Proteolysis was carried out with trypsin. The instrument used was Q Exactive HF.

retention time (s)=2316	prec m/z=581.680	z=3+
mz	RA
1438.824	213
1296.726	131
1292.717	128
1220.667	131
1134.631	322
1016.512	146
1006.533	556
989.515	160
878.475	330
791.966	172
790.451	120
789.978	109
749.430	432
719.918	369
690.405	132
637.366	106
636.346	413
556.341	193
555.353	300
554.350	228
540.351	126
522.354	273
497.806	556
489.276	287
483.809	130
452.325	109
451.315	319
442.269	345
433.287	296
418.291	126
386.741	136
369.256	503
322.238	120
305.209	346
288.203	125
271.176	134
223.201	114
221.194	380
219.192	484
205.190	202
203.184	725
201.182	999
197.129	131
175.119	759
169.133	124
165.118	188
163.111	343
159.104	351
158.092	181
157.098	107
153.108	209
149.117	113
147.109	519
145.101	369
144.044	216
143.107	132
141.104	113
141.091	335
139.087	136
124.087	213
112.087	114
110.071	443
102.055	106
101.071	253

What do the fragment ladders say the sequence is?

The 3+ precursor at m/z 581.680 corresponds to a neutral mass of 1742.018 Da.

y series read C-terminus first; origin at water plus a proton (19.018):
y1 175.119: +156.101 = R
y2 288.203: +113.084 = L/I
y4 489.276: +201.073 = a mass that would fit N + S
y5 636.346: +147.070 = F
y6 749.430: +113.084 = L/I
y7 878.475: +129.045 = E
y8 1006.533: +128.058 = Q
Between the last y ion and the whole peptide (MH+): 736.49 = K(+304.21) with the terminal +304.21

Partial sequence: (+304.21)-K(+304.21)QELF<gap 201.073>LR. L stands for leucine or isoleucine, which have the same mass.

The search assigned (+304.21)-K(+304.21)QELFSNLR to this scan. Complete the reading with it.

201.073: SN, 201.075 by calculation
Its calculated mass is 1742.030 Da, and the precursor gives 1742.018.

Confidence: confident, 99%
Marked peaks: 175.119 -> y1; 288.203 -> y2; 489.276 -> y4; 636.346 -> y5; 749.430 -> y6; 878.475 -> y7; 1006.533 -> y8; 369.256 -> b1(2+); 433.287 -> b2(2+); 497.806 -> b3(2+); 554.350 -> b4(2+); 158.092 -> y1-NH3; 271.176 -> y2-NH3; 989.515 -> y8-NH3; 1438.824 -> b7-NH3; 719.918 -> b7-NH3(2+); 101.071 -> imm Q; 102.055 -> imm E; 112.087 -> imm R-NH3